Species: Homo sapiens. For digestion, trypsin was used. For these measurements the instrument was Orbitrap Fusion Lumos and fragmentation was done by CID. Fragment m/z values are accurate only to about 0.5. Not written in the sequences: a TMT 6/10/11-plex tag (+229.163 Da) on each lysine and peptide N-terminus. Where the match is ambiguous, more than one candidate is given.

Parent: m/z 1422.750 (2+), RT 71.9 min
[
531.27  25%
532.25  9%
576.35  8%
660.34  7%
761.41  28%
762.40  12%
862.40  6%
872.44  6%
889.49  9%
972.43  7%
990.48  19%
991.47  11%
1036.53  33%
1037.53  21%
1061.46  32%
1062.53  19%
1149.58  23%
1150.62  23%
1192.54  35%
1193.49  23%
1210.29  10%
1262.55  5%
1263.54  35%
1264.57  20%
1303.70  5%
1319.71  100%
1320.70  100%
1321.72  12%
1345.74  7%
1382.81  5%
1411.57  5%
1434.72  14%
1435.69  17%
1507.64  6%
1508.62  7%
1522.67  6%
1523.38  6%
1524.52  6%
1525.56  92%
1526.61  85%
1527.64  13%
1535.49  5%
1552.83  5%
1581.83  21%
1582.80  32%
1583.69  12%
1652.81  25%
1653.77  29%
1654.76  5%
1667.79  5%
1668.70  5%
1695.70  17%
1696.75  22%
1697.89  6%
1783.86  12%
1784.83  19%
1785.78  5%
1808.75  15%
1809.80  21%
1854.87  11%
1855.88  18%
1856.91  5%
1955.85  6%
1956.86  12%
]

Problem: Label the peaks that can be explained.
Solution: 576.35 y3+, 889.49 y6+, 1036.53 y7+, 1149.58 y8+, 1319.71 y10+, 1434.72 y11+, 1581.83 y12+, 1652.81 y13+, 1783.86 y14+, 1854.87 y15+, 531.27 b3+, 660.34 b4+, 862.40 b6+, 990.48 b7+, 1061.46 b8+, 1192.54 b9+, 1263.54 b10+, 1525.56 b12+, 1582.80 b13+, 1695.70 b14+, 1808.75 b15+, 1955.85 b16+, 872.44 y6-NH3+, 972.43 b7-H2O+, 1507.64 b12-H2O+, 1508.62 b12-NH3+, 1667.79 a14+, 761.41 y5+ or b5+, 532.25 b3+ isotope, 991.47 b7+ isotope, 1037.53 y7+ isotope, 1062.53 b8+ isotope, 1193.49 b9+ isotope, 1264.57 b10+ isotope, 1320.70 y10+ isotope, 1526.61 b12+ isotope, 1583.69 b13+ isotope, 1653.77 y13+ isotope

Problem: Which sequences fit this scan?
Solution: SVDETTQAMAFDGIIFQGQSLK - confident, 99%